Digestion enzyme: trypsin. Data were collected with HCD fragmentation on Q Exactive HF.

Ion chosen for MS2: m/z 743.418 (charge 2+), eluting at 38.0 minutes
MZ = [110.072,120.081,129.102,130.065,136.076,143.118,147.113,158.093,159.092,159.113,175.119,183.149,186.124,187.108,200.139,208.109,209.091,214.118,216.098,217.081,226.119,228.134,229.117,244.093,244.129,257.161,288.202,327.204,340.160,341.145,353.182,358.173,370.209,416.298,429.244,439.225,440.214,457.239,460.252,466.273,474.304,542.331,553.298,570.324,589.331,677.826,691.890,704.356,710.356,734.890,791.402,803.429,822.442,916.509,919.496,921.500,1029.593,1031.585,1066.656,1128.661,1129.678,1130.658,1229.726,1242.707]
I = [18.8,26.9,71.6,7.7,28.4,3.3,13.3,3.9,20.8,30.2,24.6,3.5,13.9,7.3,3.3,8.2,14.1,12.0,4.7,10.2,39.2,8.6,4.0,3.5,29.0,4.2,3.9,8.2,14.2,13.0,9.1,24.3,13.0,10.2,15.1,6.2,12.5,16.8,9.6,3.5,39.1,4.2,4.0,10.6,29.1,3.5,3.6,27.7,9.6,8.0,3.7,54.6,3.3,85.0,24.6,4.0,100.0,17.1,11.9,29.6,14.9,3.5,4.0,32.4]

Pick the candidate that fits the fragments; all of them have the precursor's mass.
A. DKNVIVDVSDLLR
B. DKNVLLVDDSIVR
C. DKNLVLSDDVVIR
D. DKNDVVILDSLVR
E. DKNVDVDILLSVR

B, that is, DKNVLLVDDSIVR. Matching the b and y ions to the spectrum gives 10 for A, 13 for B, 9 for C, 7 for D and 8 for E.

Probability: 99%
Ion assignments: 175.12 (y(1)), 474.30 (y(4)), 589.33 (y(5)), 704.36 (y(6)), 803.43 (y(7)), 916.51 (y(8)), 1029.59 (y(9)), 1128.66 (y(10)), 1242.71 (y(11)), 244.13 (b(2)), 358.17 (b(3)), 457.24 (b(4)), 570.32 (b(5)), 158.09 (y(1)-NH3), 257.16 (y(2)-NH3), 226.12 (b(2)-H2O), 340.16 (b(3)-H2O), 341.15 (b(3)-NH3), 439.23 (b(4)-H2O), 440.21 (b(4)-NH3), 553.30 (b(5)-NH3), 429.24 (a(4)), 542.33 (a(5)), 186.12 (NV-CO internal), 214.12 (NV internal), 327.20 (NVL internal)